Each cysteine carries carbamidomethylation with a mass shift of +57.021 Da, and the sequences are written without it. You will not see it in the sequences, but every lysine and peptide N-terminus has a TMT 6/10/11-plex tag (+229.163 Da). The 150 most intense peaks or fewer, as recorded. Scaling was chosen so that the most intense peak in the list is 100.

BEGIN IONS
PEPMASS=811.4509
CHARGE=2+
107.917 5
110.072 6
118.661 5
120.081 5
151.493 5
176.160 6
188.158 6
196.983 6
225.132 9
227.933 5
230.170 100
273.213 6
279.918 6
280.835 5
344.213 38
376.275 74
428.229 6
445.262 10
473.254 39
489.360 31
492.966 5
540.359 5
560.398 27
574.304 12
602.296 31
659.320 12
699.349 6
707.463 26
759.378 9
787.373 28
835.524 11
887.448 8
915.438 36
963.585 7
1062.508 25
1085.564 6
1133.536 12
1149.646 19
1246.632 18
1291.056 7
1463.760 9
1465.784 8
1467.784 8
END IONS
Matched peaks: 120.081 immonium F; 230.170 intact tag; 344.213 b(1); 376.275 y(1); 445.262 a(2); 473.254 b(2); 489.360 y(2); 560.398 y(3); 574.304 a(3); 602.296 b(3); 659.320 b(4); 707.463 y(4); 787.373 b(5); 835.524 y(5); 887.448 a(6); 915.438 b(6); 963.585 y(6); 1062.508 b(7); 1133.536 b(8); 1149.646 y(8); 1246.632 b(9)
Sequence: NEEGQQFALK
Assignment confidence: 99%
Modified residues: only the fixed ones
Formula: C66[13C]8H118N16[15N]2O22
Intensity explained: 80%
Backbone bonds with an ion: 9 of 9
Species: Homo sapiens
Precursor neutral mass: 1620.887 Da
Peptide ends: one end was not made by the enzyme
Stretches of unproven order: none

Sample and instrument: The sample comes from Homo sapiens. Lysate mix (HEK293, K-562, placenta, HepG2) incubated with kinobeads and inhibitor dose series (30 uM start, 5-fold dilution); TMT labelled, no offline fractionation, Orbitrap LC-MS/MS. Sample details: material: lysate mix of HEK293, K-562, HepG2 cells and placenta; method: kinobeads pull-down, TMT labelled. Digestion: trypsin.